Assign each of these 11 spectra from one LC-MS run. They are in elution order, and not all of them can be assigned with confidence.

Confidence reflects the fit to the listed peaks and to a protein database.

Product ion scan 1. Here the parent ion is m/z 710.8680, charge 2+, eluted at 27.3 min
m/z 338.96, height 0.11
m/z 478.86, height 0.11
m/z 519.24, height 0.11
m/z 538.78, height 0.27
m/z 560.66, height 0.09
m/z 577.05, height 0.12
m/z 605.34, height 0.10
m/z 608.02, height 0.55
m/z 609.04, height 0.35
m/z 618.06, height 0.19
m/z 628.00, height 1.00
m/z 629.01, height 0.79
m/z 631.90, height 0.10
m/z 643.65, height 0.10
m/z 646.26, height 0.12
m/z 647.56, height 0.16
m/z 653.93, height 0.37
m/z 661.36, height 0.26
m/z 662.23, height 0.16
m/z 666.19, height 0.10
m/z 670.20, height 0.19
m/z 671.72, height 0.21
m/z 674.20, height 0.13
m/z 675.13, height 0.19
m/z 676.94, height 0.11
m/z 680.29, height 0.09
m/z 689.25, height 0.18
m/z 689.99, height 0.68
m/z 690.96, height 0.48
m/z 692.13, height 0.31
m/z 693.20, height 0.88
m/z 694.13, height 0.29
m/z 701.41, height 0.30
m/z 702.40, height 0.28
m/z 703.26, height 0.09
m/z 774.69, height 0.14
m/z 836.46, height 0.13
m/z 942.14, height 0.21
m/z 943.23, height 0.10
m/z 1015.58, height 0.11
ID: NPGHIQAALTENR [99%]
Bond coverage: 4 of 12
Observed mass: 1419.721 Da
Annotated peaks: y4 or b5 at 519.24; y10^2 at 577.05; y11^2 at 605.34; y12^2 at 653.93; b7-NH3 at 701.41; y9 at 1015.58

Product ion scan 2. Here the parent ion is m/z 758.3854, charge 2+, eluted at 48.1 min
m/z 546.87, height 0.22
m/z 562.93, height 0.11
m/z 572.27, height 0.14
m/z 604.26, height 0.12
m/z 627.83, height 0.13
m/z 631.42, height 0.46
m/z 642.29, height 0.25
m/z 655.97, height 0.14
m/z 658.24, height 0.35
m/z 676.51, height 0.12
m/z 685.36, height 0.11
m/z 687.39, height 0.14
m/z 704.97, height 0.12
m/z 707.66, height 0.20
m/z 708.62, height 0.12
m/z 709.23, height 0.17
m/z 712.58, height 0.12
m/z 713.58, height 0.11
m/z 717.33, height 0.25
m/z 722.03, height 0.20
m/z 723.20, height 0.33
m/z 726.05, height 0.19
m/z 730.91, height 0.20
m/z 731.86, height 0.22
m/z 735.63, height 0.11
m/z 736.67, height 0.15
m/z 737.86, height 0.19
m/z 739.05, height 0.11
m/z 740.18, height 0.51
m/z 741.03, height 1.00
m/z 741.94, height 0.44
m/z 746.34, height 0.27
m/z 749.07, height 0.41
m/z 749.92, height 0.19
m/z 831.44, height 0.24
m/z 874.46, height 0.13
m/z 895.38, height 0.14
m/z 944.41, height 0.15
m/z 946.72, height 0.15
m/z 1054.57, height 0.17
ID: SIQNEINIDDVQK [90%]
Bond coverage: 5 of 12
Observed mass: 1514.756 Da
Annotated peaks: b5 at 572.27; y5 at 604.26; y11^2 at 658.24; b6 at 685.36; y6 at 717.33; p-H2O^2 at 749.07; y7 at 831.44; b8-NH3 at 895.38; y8 at 944.41

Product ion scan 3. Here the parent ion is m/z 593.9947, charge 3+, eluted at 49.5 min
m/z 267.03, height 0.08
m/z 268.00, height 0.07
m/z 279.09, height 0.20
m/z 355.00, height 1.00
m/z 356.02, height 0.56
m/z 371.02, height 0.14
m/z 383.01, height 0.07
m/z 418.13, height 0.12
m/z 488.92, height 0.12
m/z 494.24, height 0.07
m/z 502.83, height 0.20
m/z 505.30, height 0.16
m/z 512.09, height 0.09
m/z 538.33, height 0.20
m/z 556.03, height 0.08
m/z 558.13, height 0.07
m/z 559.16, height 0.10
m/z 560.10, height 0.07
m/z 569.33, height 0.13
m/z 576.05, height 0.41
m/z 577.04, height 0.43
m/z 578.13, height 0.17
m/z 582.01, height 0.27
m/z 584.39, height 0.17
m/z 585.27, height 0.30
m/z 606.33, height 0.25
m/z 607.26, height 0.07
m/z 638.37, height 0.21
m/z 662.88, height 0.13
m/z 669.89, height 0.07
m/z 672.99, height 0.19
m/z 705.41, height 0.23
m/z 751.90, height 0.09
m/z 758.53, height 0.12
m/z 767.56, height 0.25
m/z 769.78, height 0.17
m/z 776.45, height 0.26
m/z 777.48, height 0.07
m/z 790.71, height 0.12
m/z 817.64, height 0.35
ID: LSVSTVSSSGVAVTSTAVK [90%]
Bond coverage: 7 of 18
Observed mass: 1778.962 Da
Annotated peaks: y4 at 418.13; b11^2 at 502.83; y5 at 505.30; b12^2 at 538.33; b6-H2O at 569.33; y6 at 606.33; y6+i at 607.26; b15-H2O^2 at 672.99; y7 at 705.41; y8 at 776.45; y8+i at 777.48; y17^2 at 790.71; b18^2 at 817.64

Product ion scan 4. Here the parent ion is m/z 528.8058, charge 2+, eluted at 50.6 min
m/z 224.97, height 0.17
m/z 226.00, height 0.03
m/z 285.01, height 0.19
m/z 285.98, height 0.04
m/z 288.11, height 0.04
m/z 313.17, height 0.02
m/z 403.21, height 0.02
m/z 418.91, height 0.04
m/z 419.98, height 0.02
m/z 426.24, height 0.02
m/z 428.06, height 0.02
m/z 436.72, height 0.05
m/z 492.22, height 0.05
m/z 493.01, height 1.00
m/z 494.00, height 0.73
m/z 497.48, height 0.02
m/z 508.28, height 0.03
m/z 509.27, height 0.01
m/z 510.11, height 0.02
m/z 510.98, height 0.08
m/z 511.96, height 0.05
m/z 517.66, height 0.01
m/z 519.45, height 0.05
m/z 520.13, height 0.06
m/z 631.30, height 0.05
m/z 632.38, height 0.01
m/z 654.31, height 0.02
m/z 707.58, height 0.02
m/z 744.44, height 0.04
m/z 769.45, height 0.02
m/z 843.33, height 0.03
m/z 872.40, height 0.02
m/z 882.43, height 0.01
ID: ALQLVEDIR [99%]
Bond coverage: 7 of 8
Observed mass: 1055.597 Da
Annotated peaks: a3 at 285.01; y2 at 288.11; b3 at 313.17; y3 at 403.21; b4 at 426.24; y7^2 at 436.72; y8^2 at 493.01; b5-NH3 at 508.28; y5 at 631.30; y5+i at 632.38; b6 at 654.31; y6 at 744.44; b7 at 769.45; y7 at 872.40; b8 at 882.43

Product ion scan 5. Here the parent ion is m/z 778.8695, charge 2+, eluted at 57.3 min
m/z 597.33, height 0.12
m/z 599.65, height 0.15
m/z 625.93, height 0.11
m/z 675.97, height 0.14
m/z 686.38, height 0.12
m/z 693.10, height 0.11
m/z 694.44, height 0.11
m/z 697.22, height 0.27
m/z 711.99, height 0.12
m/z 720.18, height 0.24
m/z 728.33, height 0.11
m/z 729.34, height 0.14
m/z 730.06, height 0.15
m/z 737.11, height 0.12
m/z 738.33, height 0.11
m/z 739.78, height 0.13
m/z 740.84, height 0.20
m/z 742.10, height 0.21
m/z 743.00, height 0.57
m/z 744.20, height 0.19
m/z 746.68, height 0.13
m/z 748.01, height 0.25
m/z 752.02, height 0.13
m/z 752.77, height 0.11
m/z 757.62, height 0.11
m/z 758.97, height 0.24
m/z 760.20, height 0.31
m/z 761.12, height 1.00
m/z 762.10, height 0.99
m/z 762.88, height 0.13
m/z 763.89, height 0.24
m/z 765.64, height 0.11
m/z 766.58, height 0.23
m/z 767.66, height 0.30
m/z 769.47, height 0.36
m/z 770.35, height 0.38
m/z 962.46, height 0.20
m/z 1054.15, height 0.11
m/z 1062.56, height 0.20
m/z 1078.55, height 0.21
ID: DEAYFSANAAALASR [60%]
Observed mass: 1555.724 Da
Annotated peaks: p-H2O^2 at 770.35; y11 at 1078.55

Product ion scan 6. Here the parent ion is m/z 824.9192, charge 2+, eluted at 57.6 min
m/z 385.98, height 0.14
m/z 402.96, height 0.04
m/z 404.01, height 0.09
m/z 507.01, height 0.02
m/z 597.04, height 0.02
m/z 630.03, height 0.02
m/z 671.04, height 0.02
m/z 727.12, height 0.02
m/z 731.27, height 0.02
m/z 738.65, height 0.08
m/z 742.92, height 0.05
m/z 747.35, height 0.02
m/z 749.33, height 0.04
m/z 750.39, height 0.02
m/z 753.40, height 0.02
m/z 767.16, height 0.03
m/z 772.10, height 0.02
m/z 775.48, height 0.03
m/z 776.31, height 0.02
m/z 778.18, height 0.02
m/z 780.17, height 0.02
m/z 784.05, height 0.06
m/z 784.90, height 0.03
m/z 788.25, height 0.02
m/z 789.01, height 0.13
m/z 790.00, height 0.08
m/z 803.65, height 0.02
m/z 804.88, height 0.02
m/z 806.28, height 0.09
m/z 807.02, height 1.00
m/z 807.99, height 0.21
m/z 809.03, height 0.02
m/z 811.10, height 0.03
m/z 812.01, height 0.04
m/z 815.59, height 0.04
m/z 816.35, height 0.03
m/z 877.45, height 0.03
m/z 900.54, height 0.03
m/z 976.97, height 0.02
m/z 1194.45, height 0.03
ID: LLIDGPYGAPAQDYR [60%]
Observed mass: 1647.824 Da
Annotated peaks: y6 at 749.33; y6+i at 750.39; y8 at 877.45; b9 at 900.54; y11 at 1194.45

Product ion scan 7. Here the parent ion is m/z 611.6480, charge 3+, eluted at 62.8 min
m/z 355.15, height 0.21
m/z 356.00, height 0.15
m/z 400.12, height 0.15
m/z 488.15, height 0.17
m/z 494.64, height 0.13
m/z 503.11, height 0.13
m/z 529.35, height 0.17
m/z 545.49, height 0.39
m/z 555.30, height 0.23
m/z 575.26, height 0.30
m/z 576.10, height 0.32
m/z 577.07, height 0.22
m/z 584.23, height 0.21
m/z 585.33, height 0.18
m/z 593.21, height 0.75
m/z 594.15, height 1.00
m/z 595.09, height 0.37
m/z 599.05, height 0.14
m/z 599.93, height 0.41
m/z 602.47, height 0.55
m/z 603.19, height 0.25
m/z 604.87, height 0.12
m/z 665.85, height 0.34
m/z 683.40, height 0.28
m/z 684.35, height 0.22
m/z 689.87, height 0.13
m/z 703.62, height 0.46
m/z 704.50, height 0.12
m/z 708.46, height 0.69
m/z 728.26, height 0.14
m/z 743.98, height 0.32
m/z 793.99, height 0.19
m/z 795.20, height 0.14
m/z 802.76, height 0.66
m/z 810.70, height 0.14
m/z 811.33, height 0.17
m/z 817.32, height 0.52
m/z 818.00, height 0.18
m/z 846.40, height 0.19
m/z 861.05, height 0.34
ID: AGQFVDQLGAYVRPTPN [90%]
Bond coverage: 7 of 16
Observed mass: 1831.922 Da
Annotated peaks: y9^2 at 488.15; b5 at 503.11; b11^2 at 576.10; y5 at 584.23; y12^2 at 665.85; y6 at 683.40; b13^2 at 703.62; b7-H2O at 728.26; b15^2 at 802.76; y7 at 846.40

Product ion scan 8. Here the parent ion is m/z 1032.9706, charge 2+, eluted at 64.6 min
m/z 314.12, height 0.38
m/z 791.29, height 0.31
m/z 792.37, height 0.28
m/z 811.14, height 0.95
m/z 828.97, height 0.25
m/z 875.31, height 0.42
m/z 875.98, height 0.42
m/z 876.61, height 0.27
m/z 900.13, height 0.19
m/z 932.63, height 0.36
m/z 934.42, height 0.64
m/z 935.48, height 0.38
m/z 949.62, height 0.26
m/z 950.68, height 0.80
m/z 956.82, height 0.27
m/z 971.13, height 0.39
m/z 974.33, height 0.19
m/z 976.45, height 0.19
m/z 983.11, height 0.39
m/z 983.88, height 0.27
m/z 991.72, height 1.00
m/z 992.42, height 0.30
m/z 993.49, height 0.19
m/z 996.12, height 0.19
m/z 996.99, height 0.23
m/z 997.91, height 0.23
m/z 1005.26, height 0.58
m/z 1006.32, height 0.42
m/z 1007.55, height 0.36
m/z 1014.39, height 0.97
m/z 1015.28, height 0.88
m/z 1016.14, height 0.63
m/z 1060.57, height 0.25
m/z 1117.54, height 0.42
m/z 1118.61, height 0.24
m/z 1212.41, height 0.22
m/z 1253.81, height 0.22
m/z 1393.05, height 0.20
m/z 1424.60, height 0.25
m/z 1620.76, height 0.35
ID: EGEEPVC(+57.02)FGPTAPLADYGR [90%]
Bond coverage: 6 of 18
Observed mass: 2063.927 Da
Annotated peaks: y7 at 791.29; y15^2 at 811.14; y16^2 at 875.31; b9 at 1005.26; b9+i at 1006.32; y10 at 1060.57; y11 at 1117.54; y11+i at 1118.61; y13 at 1424.60; y15 at 1620.76

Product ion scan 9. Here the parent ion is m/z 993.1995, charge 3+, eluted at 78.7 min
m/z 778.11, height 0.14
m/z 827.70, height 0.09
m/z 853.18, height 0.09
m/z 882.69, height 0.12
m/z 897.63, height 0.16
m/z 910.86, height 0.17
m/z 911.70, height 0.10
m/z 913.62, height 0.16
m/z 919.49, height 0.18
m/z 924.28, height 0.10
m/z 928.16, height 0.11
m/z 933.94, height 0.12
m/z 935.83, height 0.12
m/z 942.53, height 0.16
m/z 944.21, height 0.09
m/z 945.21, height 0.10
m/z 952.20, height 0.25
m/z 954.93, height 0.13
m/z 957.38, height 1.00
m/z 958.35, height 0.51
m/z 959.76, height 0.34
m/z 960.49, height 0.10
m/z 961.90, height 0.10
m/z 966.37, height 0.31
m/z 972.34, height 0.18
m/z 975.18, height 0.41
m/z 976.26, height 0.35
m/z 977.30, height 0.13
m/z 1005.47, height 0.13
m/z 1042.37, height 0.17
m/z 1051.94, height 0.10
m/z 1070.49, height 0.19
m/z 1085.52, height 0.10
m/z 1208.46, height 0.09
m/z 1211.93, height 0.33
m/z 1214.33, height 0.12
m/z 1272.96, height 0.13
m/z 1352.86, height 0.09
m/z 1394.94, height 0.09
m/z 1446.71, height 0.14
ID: LLESLPQGASGVAGLAGSDLALPAQVASEQK [60%]
Observed mass: 2976.577 Da
Annotated peaks: y19^2 at 913.62; y9 at 957.38; y9+i at 958.35; y10 at 1070.49; y26^2 at 1211.93

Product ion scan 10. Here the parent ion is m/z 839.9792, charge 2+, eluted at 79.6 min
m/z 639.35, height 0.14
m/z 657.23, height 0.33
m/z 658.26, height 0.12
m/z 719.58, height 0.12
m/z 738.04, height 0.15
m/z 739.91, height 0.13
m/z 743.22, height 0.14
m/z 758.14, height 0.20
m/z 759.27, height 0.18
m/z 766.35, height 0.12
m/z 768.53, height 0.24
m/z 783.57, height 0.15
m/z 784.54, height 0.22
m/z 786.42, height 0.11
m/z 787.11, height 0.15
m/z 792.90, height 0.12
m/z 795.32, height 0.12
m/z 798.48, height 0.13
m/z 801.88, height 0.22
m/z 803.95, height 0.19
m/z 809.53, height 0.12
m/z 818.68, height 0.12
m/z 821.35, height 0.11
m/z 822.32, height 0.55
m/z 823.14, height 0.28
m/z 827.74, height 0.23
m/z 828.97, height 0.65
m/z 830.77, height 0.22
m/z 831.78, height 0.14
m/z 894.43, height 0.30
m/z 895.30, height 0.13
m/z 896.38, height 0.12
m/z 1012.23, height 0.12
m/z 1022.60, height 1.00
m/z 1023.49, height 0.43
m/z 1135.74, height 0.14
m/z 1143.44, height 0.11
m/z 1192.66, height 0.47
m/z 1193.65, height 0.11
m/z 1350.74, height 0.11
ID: SLQSAGLPVYVYLLR [90%]
Bond coverage: 5 of 14
Observed mass: 1677.944 Da
Annotated peaks: b7-H2O at 639.35; b7 at 657.23; b7+i at 658.26; y13^2 at 739.91; y6-NH3 at 809.53; p-H2O^2 at 830.77; y8 at 1022.60; y8+i at 1023.49; y9 at 1135.74; y10 at 1192.66; y10+i at 1193.65; y12 at 1350.74

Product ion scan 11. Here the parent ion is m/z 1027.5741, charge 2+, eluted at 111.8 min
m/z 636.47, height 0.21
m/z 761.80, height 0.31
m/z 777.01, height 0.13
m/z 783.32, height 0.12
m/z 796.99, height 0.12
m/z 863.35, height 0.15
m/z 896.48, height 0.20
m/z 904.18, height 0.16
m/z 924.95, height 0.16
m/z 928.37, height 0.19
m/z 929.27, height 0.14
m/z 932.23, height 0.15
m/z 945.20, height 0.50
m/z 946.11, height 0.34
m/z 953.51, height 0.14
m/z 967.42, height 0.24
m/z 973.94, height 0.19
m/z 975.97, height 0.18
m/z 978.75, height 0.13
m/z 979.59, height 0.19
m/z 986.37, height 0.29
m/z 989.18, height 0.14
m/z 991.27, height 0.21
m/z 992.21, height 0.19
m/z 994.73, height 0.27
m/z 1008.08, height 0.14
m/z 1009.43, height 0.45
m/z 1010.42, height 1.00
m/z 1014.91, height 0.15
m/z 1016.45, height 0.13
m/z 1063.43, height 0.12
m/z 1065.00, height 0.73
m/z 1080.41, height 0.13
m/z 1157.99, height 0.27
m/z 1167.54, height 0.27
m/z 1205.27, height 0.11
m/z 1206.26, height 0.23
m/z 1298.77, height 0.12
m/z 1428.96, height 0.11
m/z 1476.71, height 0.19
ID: GFAIGSAALVSLALFGAFVSR [90%]
Bond coverage: 7 of 20
Observed mass: 2053.134 Da
Annotated peaks: y6 at 636.47; y15^2 at 761.80; y7 at 783.32; y8 at 896.48; y9 at 967.42; y10 at 1080.41; y11 at 1167.54

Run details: Digestion was done with trypsin. The experiment used CID for fragmentation. Fragment m/z values are accurate only to about 0.5.